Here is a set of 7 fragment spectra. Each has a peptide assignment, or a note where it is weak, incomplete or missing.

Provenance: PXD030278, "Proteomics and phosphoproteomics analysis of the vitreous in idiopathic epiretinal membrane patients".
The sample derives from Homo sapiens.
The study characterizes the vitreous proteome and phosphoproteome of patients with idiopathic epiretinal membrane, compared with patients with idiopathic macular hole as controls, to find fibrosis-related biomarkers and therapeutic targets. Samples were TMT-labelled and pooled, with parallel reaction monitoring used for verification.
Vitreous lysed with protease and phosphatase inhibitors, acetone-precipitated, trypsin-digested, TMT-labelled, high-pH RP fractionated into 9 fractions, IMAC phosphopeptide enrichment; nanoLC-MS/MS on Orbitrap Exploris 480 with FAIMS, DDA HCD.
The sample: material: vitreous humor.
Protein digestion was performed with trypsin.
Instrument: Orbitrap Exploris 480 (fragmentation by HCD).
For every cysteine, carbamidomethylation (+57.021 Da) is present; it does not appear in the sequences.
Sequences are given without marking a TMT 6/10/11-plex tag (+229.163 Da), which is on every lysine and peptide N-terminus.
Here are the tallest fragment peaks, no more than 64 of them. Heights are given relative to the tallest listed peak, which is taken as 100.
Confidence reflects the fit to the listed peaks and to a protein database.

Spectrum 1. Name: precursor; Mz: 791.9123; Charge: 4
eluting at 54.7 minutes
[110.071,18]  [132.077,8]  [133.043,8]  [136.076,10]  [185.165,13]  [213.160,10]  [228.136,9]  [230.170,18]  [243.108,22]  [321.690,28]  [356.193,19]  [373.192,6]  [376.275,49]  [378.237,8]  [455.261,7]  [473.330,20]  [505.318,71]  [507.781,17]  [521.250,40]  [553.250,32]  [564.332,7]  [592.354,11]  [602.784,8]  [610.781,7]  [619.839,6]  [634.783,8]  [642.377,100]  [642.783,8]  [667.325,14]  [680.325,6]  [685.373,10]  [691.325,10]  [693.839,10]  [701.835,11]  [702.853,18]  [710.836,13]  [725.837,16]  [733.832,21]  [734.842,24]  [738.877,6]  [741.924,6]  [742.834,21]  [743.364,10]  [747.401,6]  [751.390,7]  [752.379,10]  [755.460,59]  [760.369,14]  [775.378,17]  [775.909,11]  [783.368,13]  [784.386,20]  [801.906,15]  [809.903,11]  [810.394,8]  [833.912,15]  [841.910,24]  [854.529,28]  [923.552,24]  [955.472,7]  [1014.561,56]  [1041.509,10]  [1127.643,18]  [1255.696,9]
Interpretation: RM[+31.9898]PCAEDYLSVVLNQLCVLHEK
Confidence: 80%
Other contenders: -
Neutral mass: 3163.620 Da
Fragment annotation: [(642.38, "y3"), (505.32, "y2"), (755.46, "y4"), (1014.56, "y6"), (376.28, "y1"), (321.69, "y3^2"), (854.53, "y5"), (841.91, "b12^2"), (243.11, "NQ internal"), (742.83, "b10^2"), (733.83, "b10-H2O^2"), (356.19, "LNQ internal"), (110.07, "imm(H)"), (1127.64, "y7"), (230.17, "intact tag"), (507.78, "y6^2"), (783.37, "b11-H2O^2"), (185.17, "VL-CO internal"), (136.08, "imm(Y)"), (685.37, "y9^2"), (213.16, "VL internal"), (1255.70, "y8"), (378.24, "y4^2"), (133.04, "imm(C(cam))"), (642.78, "b8^2"), (955.47, "b14^2"), (455.26, "VLNQ internal"), (564.33, "y7^2"), (373.19, "LCV internal"), (619.84, "y8-NH3^2"), (741.92, "y10^2")]

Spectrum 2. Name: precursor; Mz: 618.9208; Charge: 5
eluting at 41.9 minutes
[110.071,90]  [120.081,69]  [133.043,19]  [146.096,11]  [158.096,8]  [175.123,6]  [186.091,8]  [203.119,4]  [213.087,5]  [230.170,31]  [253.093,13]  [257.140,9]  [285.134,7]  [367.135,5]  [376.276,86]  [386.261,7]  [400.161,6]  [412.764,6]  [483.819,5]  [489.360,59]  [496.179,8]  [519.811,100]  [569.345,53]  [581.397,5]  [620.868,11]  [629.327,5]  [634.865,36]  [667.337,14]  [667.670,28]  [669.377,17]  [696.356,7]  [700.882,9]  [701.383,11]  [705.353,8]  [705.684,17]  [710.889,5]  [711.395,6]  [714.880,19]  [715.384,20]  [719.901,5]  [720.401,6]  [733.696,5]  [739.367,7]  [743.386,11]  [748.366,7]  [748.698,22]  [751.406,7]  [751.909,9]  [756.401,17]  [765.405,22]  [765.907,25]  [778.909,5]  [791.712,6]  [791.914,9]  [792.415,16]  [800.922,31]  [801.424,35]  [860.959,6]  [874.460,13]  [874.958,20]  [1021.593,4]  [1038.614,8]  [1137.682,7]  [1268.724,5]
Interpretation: LVRPEVDVMCTAFHDNEET[-18.0106]FLK
Confidence: 25%
Other contenders: LVRPEVDVMCTAFHDNEE[-18.0106]TFLK (20%); LVRPEVDVMCTAFHDNE[-18.0106]ETFLK (20%); LVRPEVDVMCTAFHD[-18.0106]NEETFLK (20%)
Neutral mass: 3089.568 Da
Fragment annotation under the best match: [(519.81, "b7^2"), (110.07, "imm(H)"), (376.28, "y1"), (120.08, "imm(F)"), (489.36, "y2"), (569.35, "b8^2"), (634.87, "b9^2"), (801.42, "b12^2 13C"), (800.92, "b12^2"), (230.17, "intact tag"), (667.67, "b15^3 13C"), (765.91, "b11^2 13C"), (765.41, "b11^2"), (715.38, "b10^2 13C"), (874.96, "b13^2 13C"), (714.88, "b10^2"), (133.04, "imm(C(cam))"), (756.40, "b11-H2O^2"), (705.68, "b16^3 13C"), (792.42, "b12-NH3^2"), (667.34, "b15^3"), (253.09, "HD internal"), (874.46, "b13^2"), (791.91, "b12-H2O^2"), (257.14, "FH-CO internal"), (1038.61, "b7"), (496.18, "HDNE internal"), (705.35, "b16^3"), (748.37, "b17^3"), (285.13, "FH internal"), (1137.68, "b8"), (412.76, "b5^2"), (400.16, "FHD internal"), (213.09, "ET[-18.0106] internal"), (367.14, "HDN internal"), (581.40, "b3-NH3"), (1268.72, "b9"), (1021.59, "b7-NH3")]

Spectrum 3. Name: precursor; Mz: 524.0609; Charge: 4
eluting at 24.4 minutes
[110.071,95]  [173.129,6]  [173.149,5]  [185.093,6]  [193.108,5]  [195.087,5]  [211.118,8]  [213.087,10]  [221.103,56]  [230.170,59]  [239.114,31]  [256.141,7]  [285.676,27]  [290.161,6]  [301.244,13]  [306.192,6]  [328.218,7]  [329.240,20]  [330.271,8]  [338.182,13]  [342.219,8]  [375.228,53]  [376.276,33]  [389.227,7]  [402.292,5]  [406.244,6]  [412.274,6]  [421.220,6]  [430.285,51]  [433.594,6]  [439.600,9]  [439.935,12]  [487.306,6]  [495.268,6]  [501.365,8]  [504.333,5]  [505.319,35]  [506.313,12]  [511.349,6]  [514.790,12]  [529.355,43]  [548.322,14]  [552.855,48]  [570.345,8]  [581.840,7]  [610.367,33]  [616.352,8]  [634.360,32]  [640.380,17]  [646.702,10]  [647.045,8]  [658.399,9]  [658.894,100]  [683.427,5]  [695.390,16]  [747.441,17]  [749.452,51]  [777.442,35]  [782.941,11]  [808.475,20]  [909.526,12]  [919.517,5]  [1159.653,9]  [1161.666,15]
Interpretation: VTVE[-18.0106]HPDKLEEK
Confidence: 90%
Other contenders: -
Chemical formula: C86[13C]12H160N19[15N]3O27
Monoisotopic mass: 2092.2137 Da
Neutral mass: 2092.214 Da
Fragment annotation: [(658.89, "y7^2"), (110.07, "imm(H)"), (230.17, "intact tag"), (749.45, "a5"), (430.29, "b2"), (552.86, "y5^2"), (529.36, "b3"), (777.44, "b5"), (505.32, "y2"), (376.28, "y1"), (610.37, "y6^2"), (634.36, "y3"), (329.24, "b1"), (747.44, "y4"), (640.38, "b4"), (301.24, "a1"), (439.94, "y7^3 13C"), (782.94, "y9^2"), (213.09, "PD internal"), (439.60, "y7^3"), (570.35, "PDK internal"), (501.37, "a3"), (616.35, "y3-H2O"), (389.23, "b5^2"), (487.31, "y2-H2O"), (495.27, "b7^2"), (185.09, "PD-CO internal"), (412.27, "b2-H2O"), (511.35, "b3-H2O"), (683.43, "PDKL internal"), (402.29, "a2")]

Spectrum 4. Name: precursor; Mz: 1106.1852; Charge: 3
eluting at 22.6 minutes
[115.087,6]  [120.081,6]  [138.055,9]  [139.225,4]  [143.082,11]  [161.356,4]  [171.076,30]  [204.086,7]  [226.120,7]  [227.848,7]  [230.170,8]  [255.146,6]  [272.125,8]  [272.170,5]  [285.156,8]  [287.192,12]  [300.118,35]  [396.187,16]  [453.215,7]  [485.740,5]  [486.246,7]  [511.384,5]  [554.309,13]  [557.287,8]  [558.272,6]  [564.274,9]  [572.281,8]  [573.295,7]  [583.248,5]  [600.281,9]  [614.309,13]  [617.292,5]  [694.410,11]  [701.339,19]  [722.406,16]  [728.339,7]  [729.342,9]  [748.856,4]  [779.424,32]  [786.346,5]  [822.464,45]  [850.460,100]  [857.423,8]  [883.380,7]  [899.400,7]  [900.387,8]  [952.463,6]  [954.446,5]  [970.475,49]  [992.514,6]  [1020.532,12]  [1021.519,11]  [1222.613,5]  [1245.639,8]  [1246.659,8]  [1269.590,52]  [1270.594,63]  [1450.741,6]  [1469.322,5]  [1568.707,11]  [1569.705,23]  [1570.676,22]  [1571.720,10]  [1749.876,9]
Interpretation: GPP[+15.9949]GPAGAP[+15.9949]GPQGFQGNP[+15.9949]GEP[+15.9949]GEP[+15.9949]GVSGPMGPR
Confidence: 70%
Other contenders: -
Neutral mass: 3315.534 Da
Fragment annotation: [(850.46, "b8"), (1270.59, "y13 13C"), (1269.59, "y13"), (970.48, "y10"), (822.46, "a8"), (300.12, "P[+15.9949]GE internal"), (779.42, "b7"), (171.08, "P[+15.9949]G internal"), (701.34, "y7"), (396.19, "P[+15.9949]GPQ internal"), (722.41, "b6"), (614.31, "y6"), (554.31, "b4"), (287.19, "b1"), (1020.53, "b10"), (143.08, "P[+15.9949]G-CO internal"), (694.41, "a6"), (1568.71, "y16"), (600.28, "P[+15.9949]GPQGF internal"), (1245.64, "b12"), (230.17, "intact tag"), (857.42, "y9"), (557.29, "y5"), (226.12, "PQ internal"), (728.34, "y15^2"), (952.46, "y10-H2O"), (120.08, "imm(F)"), (255.15, "y2-NH3"), (485.74, "y10^2"), (272.17, "y2")]

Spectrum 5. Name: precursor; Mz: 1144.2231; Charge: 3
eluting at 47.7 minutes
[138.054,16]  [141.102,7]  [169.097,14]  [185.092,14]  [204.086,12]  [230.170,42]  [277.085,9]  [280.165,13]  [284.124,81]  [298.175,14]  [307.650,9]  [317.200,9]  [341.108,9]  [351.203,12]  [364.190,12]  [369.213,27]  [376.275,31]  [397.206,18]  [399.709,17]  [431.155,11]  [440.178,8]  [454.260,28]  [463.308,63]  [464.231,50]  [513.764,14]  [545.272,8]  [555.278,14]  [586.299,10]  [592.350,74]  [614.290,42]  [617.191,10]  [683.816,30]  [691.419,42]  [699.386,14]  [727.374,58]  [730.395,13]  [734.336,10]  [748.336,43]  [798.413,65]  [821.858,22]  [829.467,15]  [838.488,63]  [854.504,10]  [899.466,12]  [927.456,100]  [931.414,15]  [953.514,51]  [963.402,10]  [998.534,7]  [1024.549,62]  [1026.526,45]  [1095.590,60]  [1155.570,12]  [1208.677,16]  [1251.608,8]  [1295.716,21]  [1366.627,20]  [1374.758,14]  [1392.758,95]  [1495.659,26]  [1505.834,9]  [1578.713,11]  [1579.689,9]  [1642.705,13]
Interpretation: SHCIAEVEND[-18.0106]EM[+15.9949]PADLPSLAADFVESK
Confidence: 80%
Other contenders: SHCIAEVE[-18.0106]NDEM[+15.9949]PADLPSLAADFVESK (5%)
Neutral mass: 3429.647 Da
Fragment annotation under the best match: [(927.46, "b6"), (1392.76, "y11"), (284.12, "PAD internal"), (592.35, "y3"), (798.41, "b5"), (463.31, "y2"), (838.49, "y5"), (1024.55, "y7"), (1095.59, "y8"), (727.37, "b4"), (953.51, "y6"), (464.23, "b6^2"), (1026.53, "b7"), (748.34, "b11^2"), (614.29, "b3"), (230.17, "intact tag"), (691.42, "y4"), (376.28, "y1"), (683.82, "b10^2"), (454.26, "b2"), (369.21, "PSLA internal"), (1495.66, "b11"), (821.86, "b12^2"), (1295.72, "y10"), (1366.63, "b10"), (397.21, "PADL internal"), (399.71, "b5^2"), (1208.68, "y9"), (513.76, "b7^2"), (298.18, "LPS internal"), (185.09, "PS internal"), (555.28, "PSLAAD internal"), (1374.76, "y11-H2O"), (699.39, "a4"), (169.10, "PA internal"), (1642.71, "b12"), (280.17, "LPS-H2O internal"), (1155.57, "b8"), (899.47, "a6"), (364.19, "b4^2"), (1578.71, "b12-CH4SO"), (586.30, "a3"), (317.20, "b1"), (277.09, "EM[+15.9949] internal"), (1505.83, "y12"), (307.65, "b3^2"), (341.11, "END[-18.0106] internal"), (440.18, "VEND[-18.0106] internal"), (1251.61, "b9-H2O"), (998.53, "a7"), (141.10, "PA-CO internal")]

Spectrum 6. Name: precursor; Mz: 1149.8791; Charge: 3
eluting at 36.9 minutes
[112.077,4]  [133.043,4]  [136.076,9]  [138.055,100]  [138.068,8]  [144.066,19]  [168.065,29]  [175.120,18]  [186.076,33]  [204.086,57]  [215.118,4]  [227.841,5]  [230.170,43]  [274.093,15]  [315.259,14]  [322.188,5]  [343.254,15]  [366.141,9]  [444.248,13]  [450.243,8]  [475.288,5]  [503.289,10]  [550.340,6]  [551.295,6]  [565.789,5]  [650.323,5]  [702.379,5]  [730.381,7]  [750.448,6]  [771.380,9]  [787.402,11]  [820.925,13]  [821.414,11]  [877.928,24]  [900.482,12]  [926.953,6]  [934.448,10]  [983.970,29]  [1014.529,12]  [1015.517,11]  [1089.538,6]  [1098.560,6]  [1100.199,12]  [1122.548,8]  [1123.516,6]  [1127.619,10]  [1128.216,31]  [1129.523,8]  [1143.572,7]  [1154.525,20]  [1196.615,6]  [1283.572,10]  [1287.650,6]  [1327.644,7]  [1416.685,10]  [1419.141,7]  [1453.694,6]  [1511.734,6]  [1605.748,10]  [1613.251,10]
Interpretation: LCM[+15.9949]GSGLNLCEPN[+0.9840]NKEGYYGYTGAFR as its M+1 isotope
Confidence: 85%
Other contenders: -
Chemical formula: C144[13C]8H230N36[15N]2O47S3
Monoisotopic mass: 3445.6147 Da
Neutral mass: 3446.615 Da (M+1 peak)
Fragment annotation: [(230.17, "intact tag"), (1128.22, "prec-CH4SO^3"), (983.97, "y15^2"), (877.93, "y13^2"), (1154.53, "y10"), (175.12, "y1"), (343.25, "b1"), (315.26, "a1"), (820.93, "y12^2"), (1014.53, "b8-CH4SO"), (900.48, "b7-CH4SO"), (787.40, "b6-CH4SO"), (1283.57, "y11"), (1416.69, "b11-CH4SO"), (503.29, "b2"), (934.45, "y8"), (771.38, "y7"), (136.08, "imm(Y)"), (450.24, "y4"), (730.38, "b5-CH4SO"), (1287.65, "b10-CH4SO"), (551.30, "y5"), (926.95, "y14-NH3^2"), (650.32, "b3"), (322.19, "y2"), (475.29, "a2"), (133.04, "imm(C(cam))")]

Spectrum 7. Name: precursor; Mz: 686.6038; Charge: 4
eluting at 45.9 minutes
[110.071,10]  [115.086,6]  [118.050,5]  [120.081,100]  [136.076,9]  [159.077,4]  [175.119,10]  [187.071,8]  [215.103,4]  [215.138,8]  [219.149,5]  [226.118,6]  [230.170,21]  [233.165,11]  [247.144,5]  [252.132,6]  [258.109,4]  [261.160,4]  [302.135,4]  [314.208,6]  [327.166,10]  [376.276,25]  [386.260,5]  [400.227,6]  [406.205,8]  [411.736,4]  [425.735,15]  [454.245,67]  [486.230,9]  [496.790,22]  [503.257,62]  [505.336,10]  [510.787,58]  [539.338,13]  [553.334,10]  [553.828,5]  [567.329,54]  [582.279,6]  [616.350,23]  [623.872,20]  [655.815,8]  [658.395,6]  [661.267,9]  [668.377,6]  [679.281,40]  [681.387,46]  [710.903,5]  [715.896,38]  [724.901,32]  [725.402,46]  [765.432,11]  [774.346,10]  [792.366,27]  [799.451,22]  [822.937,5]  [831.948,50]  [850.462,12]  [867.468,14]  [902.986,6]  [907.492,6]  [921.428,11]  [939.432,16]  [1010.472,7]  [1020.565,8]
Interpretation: EVGTPHGIILDSVDAAFICP[+15.9949]GSSR
Confidence: 40%
Other contenders: -
Neutral mass: 2742.386 Da
Fragment annotation: [(120.08, "imm(F)"), (454.25, "b7^2"), (510.79, "b8^2"), (567.33, "b9^2"), (831.95, "b14^2"), (725.40, "b12^2 13C"), (681.39, "b11^2"), (679.28, "y6"), (715.90, "b12-H2O^2"), (724.90, "b12^2"), (792.37, "y7"), (616.35, "b4"), (230.17, "intact tag"), (623.87, "b10^2"), (939.43, "y8"), (425.74, "b6^2"), (867.47, "b15^2"), (850.46, "b6"), (233.17, "FI-CO internal"), (921.43, "y8-H2O"), (765.43, "b13-H2O^2"), (110.07, "imm(H)"), (175.12, "y1"), (661.27, "y6-H2O"), (1020.57, "b8"), (187.07, "DA internal"), (406.21, "y4"), (1010.47, "y9"), (902.99, "b16^2"), (822.94, "b14-H2O^2"), (258.11, "DAA internal"), (215.10, "VD internal"), (159.08, "GT internal"), (302.14, "DSV internal"), (261.16, "FI internal")]